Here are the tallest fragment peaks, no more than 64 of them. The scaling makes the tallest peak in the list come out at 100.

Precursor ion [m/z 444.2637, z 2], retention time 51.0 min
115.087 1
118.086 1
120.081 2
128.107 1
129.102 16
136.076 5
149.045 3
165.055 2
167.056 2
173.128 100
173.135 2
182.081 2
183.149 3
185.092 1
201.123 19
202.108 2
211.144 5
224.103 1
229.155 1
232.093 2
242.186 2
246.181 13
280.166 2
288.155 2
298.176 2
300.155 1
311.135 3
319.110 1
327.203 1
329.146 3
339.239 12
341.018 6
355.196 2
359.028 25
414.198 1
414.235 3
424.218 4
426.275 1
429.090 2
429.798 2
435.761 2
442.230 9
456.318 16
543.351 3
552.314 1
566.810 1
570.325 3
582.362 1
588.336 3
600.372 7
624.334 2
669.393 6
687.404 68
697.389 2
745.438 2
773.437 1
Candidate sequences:
1. SLSGSPLKV (0.99)
Molecular formula: C39H70N10O13; Theoretical neutral mass: 886.5124 Da; Intensity explained: 71%; Bonds covered: 6 of 8; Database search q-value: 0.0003; Protein: Tyrosine-protein kinase BAZ1B (BAZ1B, Q9UIG0); Position in protein: 345-353; Observed mass: 886.513 Da; Order taken from the database: S1-L2, P6-L7
Fragment assignments: a2 173.128 | y7 687.404 | b2 201.123 | y4 456.318 | y2 246.181 | internal-PLK 339.239 | y6 600.372 | y7-H2O 669.393 | internal-PL 211.144 | y5 543.351 | internal-SGSP 329.146 | internal-PL-CO 183.149 | b7-H2O 624.334 | internal-SGS 232.093 | internal-LK 242.186 | internal-SPL 298.176 | internal-GSPL 355.196 | b3 288.155 | internal-SPL-H2O 280.166 | y2-NH3 229.155 | b5-H2O 414.198 | y1 118.086 | y6-H2O 582.362 | internal-SP 185.092

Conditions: The sample is from Homo sapiens. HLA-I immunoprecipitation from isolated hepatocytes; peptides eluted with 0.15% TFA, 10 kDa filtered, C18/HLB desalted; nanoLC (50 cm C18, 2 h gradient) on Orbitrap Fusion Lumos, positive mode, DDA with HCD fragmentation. The sample: extract: HLA-I bound peptides (immunoprecipitation). Keep in mind that nobody digested this sample with a protease before measuring it. For these measurements the instrument was Orbitrap Fusion Lumos and fragmentation was done by HCD.